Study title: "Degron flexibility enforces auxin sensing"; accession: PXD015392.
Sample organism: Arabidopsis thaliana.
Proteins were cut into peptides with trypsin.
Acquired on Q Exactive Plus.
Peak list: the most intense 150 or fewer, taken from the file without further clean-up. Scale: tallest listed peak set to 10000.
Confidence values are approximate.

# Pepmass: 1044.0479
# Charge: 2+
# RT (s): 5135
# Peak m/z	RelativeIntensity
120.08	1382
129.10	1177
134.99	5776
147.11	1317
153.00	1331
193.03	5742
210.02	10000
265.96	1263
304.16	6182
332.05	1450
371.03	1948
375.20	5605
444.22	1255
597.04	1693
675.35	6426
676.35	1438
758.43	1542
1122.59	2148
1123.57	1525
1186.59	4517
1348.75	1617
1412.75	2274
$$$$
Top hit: [Carbamyl]-LFASNVLISGM[Oxidation]HGLGAEIAK (0.40) or something unlisted (0.60)
Precursor neutral mass: 2086.081 Da
Fragment assignments: [(675.35, "b6"), (304.16, "b2"), (375.20, "b3"), (1186.59, "y12"), (1412.75, "y14"), (1122.59, "y12-CH4SO"), (758.43, "y8"), (676.35, "b6 13C"), (120.08, "imm F"), (147.11, "y1"), (444.22, "b4-H2O"), (129.10, "a1")]